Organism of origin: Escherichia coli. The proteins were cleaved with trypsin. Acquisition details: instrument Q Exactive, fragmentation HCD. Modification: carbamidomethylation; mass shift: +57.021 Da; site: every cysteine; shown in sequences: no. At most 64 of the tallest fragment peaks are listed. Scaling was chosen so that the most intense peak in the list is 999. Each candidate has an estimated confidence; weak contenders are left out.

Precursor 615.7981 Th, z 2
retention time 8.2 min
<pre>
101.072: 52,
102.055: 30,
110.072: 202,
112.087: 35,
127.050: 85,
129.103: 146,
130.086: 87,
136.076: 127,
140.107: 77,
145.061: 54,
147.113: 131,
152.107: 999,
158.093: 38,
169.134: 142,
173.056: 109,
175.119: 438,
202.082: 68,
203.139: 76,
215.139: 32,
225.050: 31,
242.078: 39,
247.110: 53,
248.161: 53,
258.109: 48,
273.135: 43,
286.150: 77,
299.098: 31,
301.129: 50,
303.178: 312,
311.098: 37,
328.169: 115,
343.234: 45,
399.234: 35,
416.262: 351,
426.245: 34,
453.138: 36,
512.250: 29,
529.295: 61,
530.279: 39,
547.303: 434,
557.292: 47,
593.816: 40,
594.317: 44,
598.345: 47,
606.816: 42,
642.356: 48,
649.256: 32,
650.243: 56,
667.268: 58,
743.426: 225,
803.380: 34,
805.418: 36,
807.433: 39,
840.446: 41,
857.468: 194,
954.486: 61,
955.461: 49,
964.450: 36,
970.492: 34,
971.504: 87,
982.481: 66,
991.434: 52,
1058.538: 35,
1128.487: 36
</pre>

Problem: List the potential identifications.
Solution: GDSNNK[Crotonyl]MLQR
Probability correct: 99%

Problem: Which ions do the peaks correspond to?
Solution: {"175.119": "y1", "303.178": "y2", "416.262": "y3", "547.303": "y4", "743.426": "y5", "857.468": "y6", "971.504": "y7", "1058.538": "y8", "173.056": "b2", "158.093": "y1-NH3", "286.150": "y2-NH3", "399.234": "y3-NH3", "529.295": "y4-H2O", "530.279": "y4-NH3", "840.446": "y6-NH3", "954.486": "y7-NH3", "242.078": "b3-H2O", "667.268": "b6-NH3", "145.061": "a2", "202.082": "int. SN", "328.169": "int. K[Crotonyl]M", "512.250": "int. SNNK[Crotonyl]", "101.072": "imm. Q", "112.087": "imm. R-NH3"}

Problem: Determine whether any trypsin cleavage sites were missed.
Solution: It has none.